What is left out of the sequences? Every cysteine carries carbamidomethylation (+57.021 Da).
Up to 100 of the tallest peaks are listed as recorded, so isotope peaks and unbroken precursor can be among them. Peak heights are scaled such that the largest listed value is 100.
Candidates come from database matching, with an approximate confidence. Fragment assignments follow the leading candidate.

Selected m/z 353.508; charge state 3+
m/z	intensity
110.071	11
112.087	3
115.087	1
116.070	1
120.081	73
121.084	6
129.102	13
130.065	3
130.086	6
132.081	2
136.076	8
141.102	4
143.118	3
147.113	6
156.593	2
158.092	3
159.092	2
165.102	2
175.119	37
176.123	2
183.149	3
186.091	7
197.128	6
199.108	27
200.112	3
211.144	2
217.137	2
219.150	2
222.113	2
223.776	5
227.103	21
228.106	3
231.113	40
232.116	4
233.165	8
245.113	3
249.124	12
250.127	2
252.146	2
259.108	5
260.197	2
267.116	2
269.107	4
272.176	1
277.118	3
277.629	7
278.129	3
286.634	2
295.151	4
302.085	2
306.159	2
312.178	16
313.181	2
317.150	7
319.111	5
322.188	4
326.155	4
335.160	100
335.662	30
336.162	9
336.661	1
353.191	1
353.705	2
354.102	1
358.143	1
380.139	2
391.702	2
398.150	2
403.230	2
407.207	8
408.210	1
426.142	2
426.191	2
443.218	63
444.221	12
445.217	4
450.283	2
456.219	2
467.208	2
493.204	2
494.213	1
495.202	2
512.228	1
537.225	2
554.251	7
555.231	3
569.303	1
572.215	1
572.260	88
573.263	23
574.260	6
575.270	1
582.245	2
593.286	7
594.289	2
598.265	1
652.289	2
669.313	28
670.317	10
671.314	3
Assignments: 335.16 -> y(5)++; 572.26 -> y(4); 120.08 -> immonium F; 443.22 -> y(3); 175.12 -> y(1); 335.66 -> y(5)++ iso1; 669.31 -> y(5); 199.11 -> int(PE-CO); 573.26 -> y(4) iso1; 227.10 -> int(PE); 312.18 -> y(2); 444.22 -> y(3) iso1; 249.12 -> a(2); 110.07 -> immonium H; 670.32 -> y(5) iso1; 336.16 -> y(5)++ iso2; 277.63 -> y(4)-H2O++; 554.25 -> y(4)-H2O; 574.26 -> y(4) iso2; 121.08 -> immonium F iso1; 223.78 -> y(5)+++; 259.11 -> b(2)-H2O; 295.15 -> y(2)-NH3; 269.11 -> int(MH); 326.16 -> y(5)-H2O++; 228.11 -> int(PE) iso1; 671.31 -> y(5) iso2; 112.09 -> immonium R-NH3; 158.09 -> y(1)-NH3; 555.23 -> y(4)-NH3; 200.11 -> int(PE-CO) iso1; 277.12 -> b(2); 183.15 -> int(LP-CO); 278.13 -> y(4)-H2O++ iso1; 495.20 -> int(PEMH); 426.19 -> y(3)-NH3; 250.13 -> a(2) iso1; 391.70 -> y(6)++; 313.18 -> y(2) iso1; 176.12 -> y(1) iso1; 652.29 -> y(5)-NH3; 156.59 -> y(2)++; 398.15 -> int(EMH); 222.11 -> y(3)++; 286.63 -> y(4)++; 380.14 -> int(EMH-H2O); 211.14 -> int(LP); 358.14 -> int(PEM); 336.66 -> y(5)++ iso3
Leading candidate: EFLPEMHR
Confidence: 0.99
PTMs: none; Elemental formula: C47H71N13O13S; Calculated mass: 1057.5015 Da; Share of listed intensity explained: 77%; Bond coverage: 6 of 7; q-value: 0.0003

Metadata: Proteolysis was carried out with trypsin. The fragmentation method was HCD, and the measurements were made on Orbitrap Exploris 480.